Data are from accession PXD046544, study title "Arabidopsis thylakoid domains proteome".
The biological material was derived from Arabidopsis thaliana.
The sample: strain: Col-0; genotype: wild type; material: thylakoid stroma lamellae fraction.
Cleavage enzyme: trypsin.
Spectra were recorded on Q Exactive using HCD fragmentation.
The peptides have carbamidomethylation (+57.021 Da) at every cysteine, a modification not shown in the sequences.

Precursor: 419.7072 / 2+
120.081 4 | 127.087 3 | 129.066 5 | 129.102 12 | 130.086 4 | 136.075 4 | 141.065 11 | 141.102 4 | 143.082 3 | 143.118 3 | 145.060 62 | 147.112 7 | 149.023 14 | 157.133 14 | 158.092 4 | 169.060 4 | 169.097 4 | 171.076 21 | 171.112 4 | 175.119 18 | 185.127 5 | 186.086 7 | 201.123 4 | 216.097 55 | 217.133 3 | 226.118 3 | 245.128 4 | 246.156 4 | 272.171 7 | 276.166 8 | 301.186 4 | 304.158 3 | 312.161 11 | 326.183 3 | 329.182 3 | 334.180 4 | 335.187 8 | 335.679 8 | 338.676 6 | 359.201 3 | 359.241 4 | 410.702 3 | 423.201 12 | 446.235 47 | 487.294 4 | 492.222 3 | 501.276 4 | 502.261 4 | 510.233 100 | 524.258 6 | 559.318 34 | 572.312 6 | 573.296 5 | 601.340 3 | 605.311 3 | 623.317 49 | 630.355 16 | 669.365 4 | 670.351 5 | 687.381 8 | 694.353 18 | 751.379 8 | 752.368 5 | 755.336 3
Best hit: SGALSM[+15.9949]TR
Certainty: 0.99
Other contenders: -
Mods: oxidation on M6 | Theoretical neutral mass: 837.4015 Da | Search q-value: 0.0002 | Order not fixed by the main ion series: none
Peak labels:
y1 +R	175.119
y2 +T	276.166
y3 +M[+15.9949]	423.201
y4 +S	510.233
y5 +L	623.317
y5++	312.161
y6 +A	694.353
y7 +G	751.379
b2 +SG	145.060
b3 +A	216.097
b4 +L	329.182
y1-NH3	158.092
y3-CH4SO	359.201
y4-CH4SO	446.235
y4-H2O	492.222
y5-CH4SO	559.318
y5-H2O	605.311
y6-CH4SO	630.355
y6-H2O++	338.676
y7-CH4SO	687.381
a4	301.186
parent-H2O++	410.702
GA internal	129.066
AL-CO internal	157.133
AL internal	185.127
LS internal	201.123